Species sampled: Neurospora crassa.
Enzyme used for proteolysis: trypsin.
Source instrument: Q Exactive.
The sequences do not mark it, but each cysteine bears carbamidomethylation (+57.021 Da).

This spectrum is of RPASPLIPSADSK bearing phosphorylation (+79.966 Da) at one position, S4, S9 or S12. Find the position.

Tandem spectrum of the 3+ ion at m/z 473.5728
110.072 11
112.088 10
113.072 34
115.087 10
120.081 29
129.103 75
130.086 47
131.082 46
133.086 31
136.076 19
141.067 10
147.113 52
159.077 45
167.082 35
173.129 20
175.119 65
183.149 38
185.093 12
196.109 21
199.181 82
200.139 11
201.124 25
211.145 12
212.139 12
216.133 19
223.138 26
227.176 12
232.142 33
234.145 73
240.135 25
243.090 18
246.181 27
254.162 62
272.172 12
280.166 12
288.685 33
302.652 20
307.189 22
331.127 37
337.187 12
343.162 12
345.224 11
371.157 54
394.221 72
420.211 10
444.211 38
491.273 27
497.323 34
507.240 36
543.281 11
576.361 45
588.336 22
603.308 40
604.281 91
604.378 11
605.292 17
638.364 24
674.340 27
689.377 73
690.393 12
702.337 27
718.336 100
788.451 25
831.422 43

A fit to y6²⁺ at 302.652, y5 at 507.240 and b6 at 702.337 is obtained with S4 and not with S9. Looking at y2 at 234.145, y5 at 507.240 and b6 at 702.337, the match is with S4, not with S12. Modified at S4: RPAS[+79.9663]PLIPSADSK.

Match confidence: confident
Identified fragments:
m/z 112.088: imm R-NH3
m/z 129.103: y1-H2O
m/z 130.086: y1-NH3
m/z 147.113: y1
m/z 216.133: y2-H2O
m/z 234.145: y2
m/z 254.162: b2
m/z 302.652: y6²⁺
m/z 307.189: b3-H2O
m/z 343.162: b6-NH3²⁺
m/z 371.157: PSAD internal
m/z 394.221: b4-H3PO4
m/z 420.211: y4
m/z 491.273: b5-H3PO4
m/z 507.240: y5
m/z 674.340: a6
m/z 702.337: b6